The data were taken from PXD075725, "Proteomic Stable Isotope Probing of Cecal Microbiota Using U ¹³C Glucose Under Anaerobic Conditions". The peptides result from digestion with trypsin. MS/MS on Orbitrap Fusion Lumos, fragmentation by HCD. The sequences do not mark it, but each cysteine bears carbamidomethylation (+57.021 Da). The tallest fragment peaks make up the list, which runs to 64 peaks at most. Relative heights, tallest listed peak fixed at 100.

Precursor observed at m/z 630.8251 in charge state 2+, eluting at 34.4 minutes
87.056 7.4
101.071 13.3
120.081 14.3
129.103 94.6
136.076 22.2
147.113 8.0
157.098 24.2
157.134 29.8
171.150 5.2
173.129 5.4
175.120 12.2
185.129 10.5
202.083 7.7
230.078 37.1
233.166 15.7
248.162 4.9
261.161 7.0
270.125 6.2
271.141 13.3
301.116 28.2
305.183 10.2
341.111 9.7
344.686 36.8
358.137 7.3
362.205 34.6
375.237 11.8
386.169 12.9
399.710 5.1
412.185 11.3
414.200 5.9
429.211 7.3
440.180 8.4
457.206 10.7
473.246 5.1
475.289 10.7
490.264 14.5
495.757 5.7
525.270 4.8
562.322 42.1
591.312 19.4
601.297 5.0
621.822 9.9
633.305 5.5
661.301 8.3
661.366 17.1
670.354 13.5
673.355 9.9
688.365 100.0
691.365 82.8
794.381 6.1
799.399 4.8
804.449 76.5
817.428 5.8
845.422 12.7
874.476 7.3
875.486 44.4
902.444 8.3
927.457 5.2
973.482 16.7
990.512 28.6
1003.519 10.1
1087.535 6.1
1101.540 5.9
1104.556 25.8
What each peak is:
147.113 y1+ +K
248.162 y2+ +T
305.183 y3+ +G
362.205 y4+ +G
475.289 y5+ +I
562.322 y6+ +S
691.365 y7+ +E
804.449 y8+ +L
875.486 y9+ +A
990.512 y10+ +D
495.757 y10++
1104.556 y11+ +N
157.098 b2+ +GV
271.141 b3+ +N
386.169 b4+ +D
457.206 b5+ +A
673.355 y7-H2O+
973.482 y10-NH3+
1087.535 y11-NH3+
440.180 b5-NH3+
129.103 a2+
429.211 a5+
621.822 p-H2O++
157.134 internal-AL-CO
185.129 internal-AL
202.083 internal-ND-CO
230.078 internal-ND
301.116 internal-NDA
414.200 internal-NDAL
87.056 N immonium
Suggested sequence: GVNDALESIGGTK, near certain
Calculated mass: 1259.6357 Da; Mass error: -0.1 ppm; Cleavages seen: 11 of 12; Measured neutral mass: 1259.636 Da; Order taken from the database: G1-V2